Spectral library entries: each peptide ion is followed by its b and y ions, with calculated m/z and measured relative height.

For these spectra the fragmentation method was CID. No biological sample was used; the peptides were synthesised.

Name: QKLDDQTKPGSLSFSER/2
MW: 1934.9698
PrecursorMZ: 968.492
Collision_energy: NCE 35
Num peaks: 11
600.299 33 b(5)+
625.294 67 y(5)+
726.360 133 y(13)++
840.415 100 y(15)++
904.463 33 y(16)++
957.500 33 b(8)+
979.484 999 y(9)+
1107.579 100 y(10)+
1208.627 100 y(11)+
1336.686 366 y(12)+
1451.713 233 y(13)+

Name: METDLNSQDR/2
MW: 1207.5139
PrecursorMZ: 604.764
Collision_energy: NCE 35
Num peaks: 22
175.119 30 y(1)+
261.090 539 b(2)+
290.146 80 y(2)+
310.143 10 y(5)++
362.138 110 b(3)+
366.685 20 y(6)++
418.204 120 y(3)+
424.199 20 y(7)++
474.723 150 y(8)++
477.165 180 b(4)+
505.237 430 y(4)+
539.244 90 y(9)++
590.249 420 b(5)+
619.279 619 y(5)+
704.292 100 b(6)+
732.363 280 y(6)+
791.324 90 b(7)+
847.390 300 y(7)+
919.383 30 b(8)+
948.438 999 y(8)+
1034.410 40 b(9)+
1077.481 80 y(9)+

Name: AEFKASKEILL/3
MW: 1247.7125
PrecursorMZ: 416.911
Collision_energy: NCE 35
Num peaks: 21
132.102 130 y(1)+
201.087 180 b(2)+
238.629 10 b(4)++
245.186 50 y(2)+
317.663 20 b(6)++
348.155 10 b(3)+
351.723 80 y(6)++
358.270 20 y(3)+
381.711 40 b(7)++
387.242 30 y(7)++
451.289 20 y(8)++
476.250 10 b(4)+
502.774 100 b(9)++
524.824 999 y(9)++
547.287 50 b(5)+
559.316 669 b(10)++
589.345 170 y(10)++
615.408 10 y(5)+
634.320 40 b(6)+
702.440 70 y(6)+
773.477 20 y(7)+

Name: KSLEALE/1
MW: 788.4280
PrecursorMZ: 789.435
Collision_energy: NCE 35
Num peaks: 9
261.145 20 y(2)+
329.218 40 b(3)+
332.182 20 y(3)+
458.261 120 b(4)+
461.224 20 y(4)+
529.298 260 b(5)+
574.308 40 y(5)+
642.382 999 b(6)+
661.340 30 y(6)+

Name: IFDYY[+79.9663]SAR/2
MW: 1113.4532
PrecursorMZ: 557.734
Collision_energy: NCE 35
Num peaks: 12
261.160 190 b(2)+
333.188 40 y(3)+
376.187 130 b(3)+
427.658 40 y(6)++
501.192 150 y(7)++
539.250 60 b(4)+
576.218 160 y(4)+
739.281 220 y(5)+
782.280 20 b(5)+
854.308 999 y(6)+
940.349 10 b(7)+
1001.376 100 y(7)+

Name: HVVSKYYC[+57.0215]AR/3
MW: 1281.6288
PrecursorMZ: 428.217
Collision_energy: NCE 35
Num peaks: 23
175.119 40 y(1)+
237.135 599 b(2)+
246.156 60 y(2)+
276.169 20 b(5)++
285.129 50 y(4)++
336.203 120 b(3)+
357.700 280 b(6)++
366.660 330 y(5)++
406.187 589 y(3)+
423.235 170 b(4)+
430.708 20 y(6)++
439.232 30 b(7)++
474.224 240 y(7)++
519.247 30 b(8)++
523.758 999 y(8)++
551.330 260 b(5)+
554.766 10 b(9)++
569.250 869 y(4)+
573.292 739 y(9)++
714.393 10 b(6)+
732.313 420 y(5)+
860.408 20 y(6)+
947.440 30 y(7)+

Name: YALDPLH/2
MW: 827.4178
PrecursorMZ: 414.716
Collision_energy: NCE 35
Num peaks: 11
156.077 30 y(1)+
235.108 549 b(2)+
269.161 10 y(2)+
297.666 30 y(5)++
348.192 110 b(3)+
366.214 190 y(3)+
463.219 110 b(4)+
481.241 230 y(4)+
594.325 999 y(5)+
665.362 100 y(6)+
673.356 30 b(6)+

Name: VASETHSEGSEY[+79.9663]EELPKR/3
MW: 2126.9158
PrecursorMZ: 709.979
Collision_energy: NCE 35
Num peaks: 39
257.179 10 y(4)++
258.145 20 b(3)+
303.214 10 y(2)+
313.151 20 b(6)++
321.700 30 y(5)++
386.222 20 y(6)++
387.187 20 b(4)+
400.267 619 y(3)+
507.736 80 y(7)++
513.351 220 y(4)+
557.736 10 b(11)++
572.258 40 y(8)++
615.774 20 y(9)++
625.294 90 b(6)+
642.393 100 y(5)+
644.284 240 y(10)++
679.251 50 b(12)++
743.772 110 b(13)++
752.322 210 y(12)++
771.436 120 y(6)+
808.293 140 b(14)++
820.851 300 y(13)++
841.369 110 b(8)+
864.835 90 b(15)++
871.375 330 y(14)++
898.390 50 b(9)+
935.896 60 y(15)++
979.412 999 y(16)++
985.422 50 b(10)+
1014.466 220 y(7)+
1114.465 70 b(11)+
1143.508 20 y(8)+
1230.540 10 y(9)+
1287.562 30 y(10)+
1357.494 30 b(12)+
1486.537 20 b(13)+
1503.636 20 y(12)+
1615.580 20 b(14)+
1728.664 20 b(15)+

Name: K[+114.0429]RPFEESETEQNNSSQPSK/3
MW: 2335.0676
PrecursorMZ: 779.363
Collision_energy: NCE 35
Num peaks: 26
331.198 290 y(3)+
459.256 40 y(4)+
494.746 30 b(7)++
546.288 60 y(5)+
559.267 80 b(8)++
609.791 100 b(9)++
633.320 80 y(6)+
643.367 30 b(4)+
674.312 140 b(10)++
674.802 30 y(12)++
738.342 190 b(11)++
747.363 400 y(7)+
795.363 90 b(12)++
847.361 30 y(15)++
852.385 100 b(13)++
861.406 80 y(8)+
895.901 40 b(14)++
939.417 100 b(15)++
989.465 120 y(9)+
1003.446 999 b(16)++
1095.488 70 b(18)++
1117.527 80 b(8)+
1118.507 40 y(10)+
1218.575 10 b(9)+
1219.555 30 y(11)+
1347.618 30 b(10)+

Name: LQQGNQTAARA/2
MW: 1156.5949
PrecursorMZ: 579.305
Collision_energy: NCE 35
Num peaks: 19
242.150 470 b(2)+
246.156 150 y(2)+
317.193 120 y(3)+
370.208 110 b(3)+
388.230 200 y(4)+
427.230 20 b(4)+
458.733 260 y(9)++
489.278 210 y(5)+
522.763 160 y(10)++
534.781 779 b(10)++
541.273 30 b(5)+
617.337 20 y(6)+
669.331 40 b(6)+
731.379 60 y(7)+
770.379 70 b(7)+
788.401 240 y(8)+
841.416 10 b(8)+
912.453 70 b(9)+
916.460 999 y(9)+

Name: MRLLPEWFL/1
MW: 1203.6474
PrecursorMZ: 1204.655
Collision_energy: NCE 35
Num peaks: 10
401.233 50 b(3)+
465.250 40 y(3)+
514.317 220 b(4)+
594.292 20 y(4)+
611.370 60 b(5)+
691.345 410 y(5)+
740.412 999 b(6)+
804.429 70 y(6)+
926.492 160 b(7)+
1073.614 370 y(8)+